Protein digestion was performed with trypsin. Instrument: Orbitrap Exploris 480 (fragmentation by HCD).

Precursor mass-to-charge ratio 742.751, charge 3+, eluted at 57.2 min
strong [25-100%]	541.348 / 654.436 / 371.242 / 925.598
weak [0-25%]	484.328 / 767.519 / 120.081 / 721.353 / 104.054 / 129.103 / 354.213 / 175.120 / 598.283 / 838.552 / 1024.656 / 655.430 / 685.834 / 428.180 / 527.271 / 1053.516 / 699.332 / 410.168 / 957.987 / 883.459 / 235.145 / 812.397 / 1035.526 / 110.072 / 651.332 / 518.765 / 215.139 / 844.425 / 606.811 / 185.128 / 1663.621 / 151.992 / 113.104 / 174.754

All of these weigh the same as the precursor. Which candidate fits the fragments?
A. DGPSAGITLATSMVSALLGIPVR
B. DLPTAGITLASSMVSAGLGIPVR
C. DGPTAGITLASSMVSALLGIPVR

A

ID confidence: 0.99
What each peak is: imm(M) (104.054), y1+ (175.120), internal LA (185.128), internal IT (215.139), y3-NH3+ (354.213), y3+ (371.242), b5-H2O+ (410.168), b5+ (428.180), y4+ (484.328), y5+ (541.348), b7+ (598.283), y6+ (654.436), b8+ (699.332), y7+ (767.519), y8+ (838.552), b10+ (883.459), y9+ (925.598), y10+ (1024.656), b12-H2O+ (1053.516)